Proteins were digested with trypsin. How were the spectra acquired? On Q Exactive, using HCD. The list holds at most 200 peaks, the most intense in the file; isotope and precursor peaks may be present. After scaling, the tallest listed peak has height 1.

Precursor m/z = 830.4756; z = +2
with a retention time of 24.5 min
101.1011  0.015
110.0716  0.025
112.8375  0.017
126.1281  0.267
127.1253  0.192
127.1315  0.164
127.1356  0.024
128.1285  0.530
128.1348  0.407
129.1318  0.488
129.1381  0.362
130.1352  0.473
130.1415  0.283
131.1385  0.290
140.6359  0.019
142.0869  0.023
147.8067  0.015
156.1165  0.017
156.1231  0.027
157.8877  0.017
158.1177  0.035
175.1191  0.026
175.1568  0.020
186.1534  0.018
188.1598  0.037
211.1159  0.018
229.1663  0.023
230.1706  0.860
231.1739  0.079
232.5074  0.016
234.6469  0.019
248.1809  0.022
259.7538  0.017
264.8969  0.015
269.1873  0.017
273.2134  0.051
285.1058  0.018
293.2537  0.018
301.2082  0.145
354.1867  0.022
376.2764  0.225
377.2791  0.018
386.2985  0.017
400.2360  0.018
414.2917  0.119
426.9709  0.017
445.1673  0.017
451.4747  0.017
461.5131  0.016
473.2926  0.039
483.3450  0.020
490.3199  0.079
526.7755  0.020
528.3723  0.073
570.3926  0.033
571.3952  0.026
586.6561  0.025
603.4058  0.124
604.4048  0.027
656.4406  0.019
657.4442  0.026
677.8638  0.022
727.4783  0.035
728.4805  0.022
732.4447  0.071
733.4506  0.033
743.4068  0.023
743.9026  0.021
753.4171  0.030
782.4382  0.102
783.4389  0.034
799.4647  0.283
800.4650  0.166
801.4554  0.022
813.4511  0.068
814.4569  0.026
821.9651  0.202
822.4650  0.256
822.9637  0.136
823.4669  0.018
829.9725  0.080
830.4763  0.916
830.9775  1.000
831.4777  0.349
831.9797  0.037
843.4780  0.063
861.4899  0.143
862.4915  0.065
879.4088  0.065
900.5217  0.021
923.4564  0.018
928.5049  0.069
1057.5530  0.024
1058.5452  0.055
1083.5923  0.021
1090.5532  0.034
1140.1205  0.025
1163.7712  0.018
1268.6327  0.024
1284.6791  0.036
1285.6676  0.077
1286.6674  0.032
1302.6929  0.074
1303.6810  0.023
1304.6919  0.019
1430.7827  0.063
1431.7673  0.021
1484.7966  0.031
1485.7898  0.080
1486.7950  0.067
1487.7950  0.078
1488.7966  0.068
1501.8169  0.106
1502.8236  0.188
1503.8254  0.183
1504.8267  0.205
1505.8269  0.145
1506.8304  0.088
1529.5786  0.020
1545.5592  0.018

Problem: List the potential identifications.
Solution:
- [+229.1629]-AIRNDEELNK[+229.1629] - firm, 99%

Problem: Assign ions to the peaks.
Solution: 126.1281: reporter ion; 127.1253: reporter ion; 127.1315: reporter ion; 127.1356: reporter ion; 128.1285: reporter ion; 128.1348: reporter ion; 129.1318: reporter ion; 129.1381: reporter ion; 130.1352: reporter ion; 130.1415: reporter ion; 131.1385: reporter ion; 230.1706: cleaved tag; 231.1739: cleaved tag isotope; 273.2134: a1; 301.2082: b1; 376.2764: y1; 377.2791: y1 isotope; 386.2985: a2; 400.2360: b5^2; 414.2917: b2; 473.2926: y2-17; 490.3199: y2; 570.3926: b3; 603.4058: y3; 604.4048: y3 isotope; 732.4447: y4; 733.4506: y4 isotope; 782.4382: b5-17; 783.4389: b5-17 isotope; 799.4647: b5; 800.4650: b5 isotope; 821.9651: parent-17^2; 822.4650: parent-17^2 isotope; 822.9637: parent-17^2 2nd isotope; 823.4669: parent-17^2 3rd isotope; 830.4763: parent^2; 830.9775: parent^2 isotope; 831.4777: parent^2 2nd isotope; 831.9797: parent^2 3rd isotope; 843.4780: y5-18; 861.4899: y5; 862.4915: y5 isotope; 928.5049: b6; 1057.5530: b7; 1090.5532: y7; 1284.6791: b9

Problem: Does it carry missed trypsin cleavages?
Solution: Missed cleavage count: 1; located after R3.

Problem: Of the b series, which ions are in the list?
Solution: b1, b2, b3, b5, b6, b7 and b9.